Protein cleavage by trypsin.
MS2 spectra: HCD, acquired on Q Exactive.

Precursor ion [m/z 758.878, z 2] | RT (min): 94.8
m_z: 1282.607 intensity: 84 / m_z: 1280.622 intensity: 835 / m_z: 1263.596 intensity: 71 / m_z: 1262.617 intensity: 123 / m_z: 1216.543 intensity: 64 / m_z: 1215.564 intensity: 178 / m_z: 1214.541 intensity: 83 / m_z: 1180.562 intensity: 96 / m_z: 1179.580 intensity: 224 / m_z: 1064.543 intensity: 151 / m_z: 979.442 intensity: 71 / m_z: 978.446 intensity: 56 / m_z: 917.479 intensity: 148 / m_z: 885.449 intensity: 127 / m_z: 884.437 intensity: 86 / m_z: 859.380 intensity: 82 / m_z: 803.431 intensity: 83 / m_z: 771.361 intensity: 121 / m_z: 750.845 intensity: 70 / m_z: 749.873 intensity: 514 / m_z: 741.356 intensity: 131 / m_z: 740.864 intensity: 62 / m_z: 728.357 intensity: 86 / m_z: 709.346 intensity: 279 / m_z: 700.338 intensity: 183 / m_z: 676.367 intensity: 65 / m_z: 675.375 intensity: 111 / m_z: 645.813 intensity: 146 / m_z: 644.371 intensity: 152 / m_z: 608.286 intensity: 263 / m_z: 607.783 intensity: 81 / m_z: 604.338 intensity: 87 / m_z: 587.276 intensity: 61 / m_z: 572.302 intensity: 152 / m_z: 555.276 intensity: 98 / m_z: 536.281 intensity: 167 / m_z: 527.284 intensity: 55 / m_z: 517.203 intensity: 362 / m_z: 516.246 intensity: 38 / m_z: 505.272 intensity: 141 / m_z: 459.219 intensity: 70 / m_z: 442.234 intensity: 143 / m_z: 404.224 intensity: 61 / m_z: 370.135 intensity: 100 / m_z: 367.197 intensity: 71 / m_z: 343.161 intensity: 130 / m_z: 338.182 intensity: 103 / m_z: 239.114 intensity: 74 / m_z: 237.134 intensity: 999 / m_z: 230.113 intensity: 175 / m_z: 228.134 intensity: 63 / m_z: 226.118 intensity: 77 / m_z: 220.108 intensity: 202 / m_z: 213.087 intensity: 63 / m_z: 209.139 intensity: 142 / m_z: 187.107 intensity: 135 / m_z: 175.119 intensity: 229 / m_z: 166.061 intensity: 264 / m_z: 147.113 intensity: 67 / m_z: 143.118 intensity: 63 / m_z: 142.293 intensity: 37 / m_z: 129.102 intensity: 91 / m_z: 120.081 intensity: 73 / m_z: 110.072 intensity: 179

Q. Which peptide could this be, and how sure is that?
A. VHTDFNQAVTATGR
Match probability: 0.99

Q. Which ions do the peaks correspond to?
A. 110.072 is H immonium, 120.081 is F immonium, 175.119 is y1+, 209.139 is a2+, 230.113 is int. ATG, 237.134 is b2+, 239.114 is int. HT, 338.182 is b3+, 404.224 is y4+, 505.272 is y5+, 604.338 is y6+, 675.375 is y7+, 700.338 is y13-H2O++, 709.346 is y13++, 749.873 is p-H2O++, 803.431 is y8+, 917.479 is y9+, 1064.543 is y10+, 1179.580 is y11+, 1262.617 is y12-H2O+, 1263.596 is y12-NH3+, 1280.622 is y12+

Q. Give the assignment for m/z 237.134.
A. You are looking at b2+ at m/z 237.134, which corresponds to the first 2 residues (VH), charge 1+.

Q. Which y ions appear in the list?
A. y1, y4, y5, y6, y7, y8, y9, y10, y11, y12 and y13.